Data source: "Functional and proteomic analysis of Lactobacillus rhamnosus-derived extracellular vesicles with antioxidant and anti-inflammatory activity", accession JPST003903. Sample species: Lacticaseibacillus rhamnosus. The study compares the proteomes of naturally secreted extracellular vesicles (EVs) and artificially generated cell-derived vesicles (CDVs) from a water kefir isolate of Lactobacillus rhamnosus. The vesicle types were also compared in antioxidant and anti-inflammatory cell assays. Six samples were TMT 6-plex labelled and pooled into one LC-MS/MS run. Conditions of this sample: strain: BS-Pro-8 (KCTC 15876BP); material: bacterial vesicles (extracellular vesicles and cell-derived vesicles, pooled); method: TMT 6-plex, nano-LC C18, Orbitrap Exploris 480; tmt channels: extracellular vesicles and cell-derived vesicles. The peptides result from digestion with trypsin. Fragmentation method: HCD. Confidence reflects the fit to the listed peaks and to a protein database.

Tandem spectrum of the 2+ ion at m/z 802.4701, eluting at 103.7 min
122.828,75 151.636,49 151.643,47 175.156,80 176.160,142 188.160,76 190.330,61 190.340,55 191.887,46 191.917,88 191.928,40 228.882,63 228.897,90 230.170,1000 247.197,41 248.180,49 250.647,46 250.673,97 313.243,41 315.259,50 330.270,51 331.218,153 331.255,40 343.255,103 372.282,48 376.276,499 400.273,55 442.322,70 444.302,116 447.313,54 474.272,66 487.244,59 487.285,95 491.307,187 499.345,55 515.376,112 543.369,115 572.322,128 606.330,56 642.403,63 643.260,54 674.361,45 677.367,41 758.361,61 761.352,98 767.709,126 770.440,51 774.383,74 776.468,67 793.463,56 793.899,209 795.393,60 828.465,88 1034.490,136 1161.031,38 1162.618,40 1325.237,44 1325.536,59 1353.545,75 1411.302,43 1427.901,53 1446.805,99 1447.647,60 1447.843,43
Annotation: 376.276 is y1 | 447.313 is y2 | 776.468 is y5 | 1162.618 is y9 | 343.255 is b1 | 442.322 is b2 | 642.403 is b4 | 828.465 is b6 | 315.259 is a1 | 793.463 is precursor-H2O++ | 230.170 is tag ion
Possible identities:
1. (tmt)-LVAEADSLEAK(tmt) | 99%
PTMs: a TMT 6/10/11-plex tag on the N-terminus and a TMT 6/10/11-plex tag on K11 | Calculated monoisotopic mass: 1602.9234 Da | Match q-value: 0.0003